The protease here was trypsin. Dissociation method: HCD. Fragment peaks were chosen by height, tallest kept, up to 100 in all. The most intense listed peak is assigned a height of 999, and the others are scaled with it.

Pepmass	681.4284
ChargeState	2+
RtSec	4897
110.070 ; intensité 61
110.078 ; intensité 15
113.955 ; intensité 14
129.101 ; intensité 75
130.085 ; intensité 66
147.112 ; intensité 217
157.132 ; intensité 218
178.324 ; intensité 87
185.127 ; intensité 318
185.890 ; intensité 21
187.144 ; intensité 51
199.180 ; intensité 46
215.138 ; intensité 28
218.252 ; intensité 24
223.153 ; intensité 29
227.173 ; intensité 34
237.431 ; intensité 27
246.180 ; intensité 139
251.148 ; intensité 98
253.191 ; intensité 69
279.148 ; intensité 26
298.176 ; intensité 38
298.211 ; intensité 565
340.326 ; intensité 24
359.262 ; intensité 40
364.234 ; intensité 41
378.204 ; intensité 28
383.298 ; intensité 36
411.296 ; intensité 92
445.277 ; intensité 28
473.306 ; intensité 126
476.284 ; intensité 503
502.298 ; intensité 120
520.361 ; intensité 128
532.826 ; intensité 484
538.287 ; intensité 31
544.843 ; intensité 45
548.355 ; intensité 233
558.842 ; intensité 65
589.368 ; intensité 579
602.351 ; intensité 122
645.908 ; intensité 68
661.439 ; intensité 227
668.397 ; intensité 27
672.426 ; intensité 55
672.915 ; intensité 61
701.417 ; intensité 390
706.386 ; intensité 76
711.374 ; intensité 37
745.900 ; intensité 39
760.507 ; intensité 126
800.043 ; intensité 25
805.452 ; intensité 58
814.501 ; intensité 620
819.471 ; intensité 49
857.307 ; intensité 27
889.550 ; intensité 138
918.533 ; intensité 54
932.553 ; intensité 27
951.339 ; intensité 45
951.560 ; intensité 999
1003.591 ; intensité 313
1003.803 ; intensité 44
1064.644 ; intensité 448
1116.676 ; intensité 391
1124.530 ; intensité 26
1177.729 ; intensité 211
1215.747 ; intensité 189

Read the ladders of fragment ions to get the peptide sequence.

Charge 2+ and m/z 681.4284 put the neutral mass of the precursor at 1360.842 Da.

The y series is read from the C-terminus and starts from water plus a proton (19.018):
y1 147.112: +128.094 = K
y2 246.180: +99.068 = V
y3 359.262: +113.082 = L/I
y4 473.306: +114.044 = N
y5 602.351: +129.045 = E
y6 701.417: +99.066 = V
y7 814.501: +113.084 = L/I
y8 951.560: +137.059 = H
y9 1064.644: +113.084 = L/I
y10 1177.729: +113.085 = L/I
Remainder from the last y ion to MH+: 184.12 = a gap consistent with A + L/I

The b series is read from the N-terminus and starts from a proton (1.007):
b2 185.127: +184.120 = a gap consistent with A + L/I
b3 298.211: +113.084 = L/I
b4 411.296: +113.085 = L/I
b5 548.355: +137.059 = H
b6 661.439: +113.084 = L/I
b7 760.507: +99.068 = V
b8 889.550: +129.043 = E
b9 1003.591: +114.041 = N
b10 1116.676: +113.085 = L/I
b11 1215.747: +99.071 = V
Whole peptide (MH+, less water) minus the last b ion: 128.09 = K

The steps fix {184.120}LLHLVENLVK, where a mass stands for residues that they leave open. Any L could be I.

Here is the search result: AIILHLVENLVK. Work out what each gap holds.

The gap of 184.120 is AI, calculated 184.121.
The whole peptide comes to 1360.844 Da, against 1360.842 measured.

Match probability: 0.99
Interpreted peaks:
immonium H	110.070
y1-H2O+	129.101
y1-NH3+	130.085
y1+	147.112
a2+	157.132
b2+	185.127
int. II-CO	199.180
int. LH-CO	223.153
int. II	227.173
y2+	246.180
int. LH	251.148
b3+	298.211
y3+	359.262
int. ILH	364.234
a4+	383.298
b4+	411.296
b8++	445.277
y4+	473.306
y8++	476.284
b9++	502.298
a5+	520.361
y9++	532.826
b5+	548.355
b10++	558.842
y10++	589.368
y5+	602.351
y11++	645.908
b6+	661.439
prec-H2O++	672.426
prec-NH3++	672.915
y6+	701.417
b7+	760.507
y7+	814.501
b8+	889.550
y8+	951.560
b9+	1003.591
y9+	1064.644
b10+	1116.676
y10+	1177.729
b11+	1215.747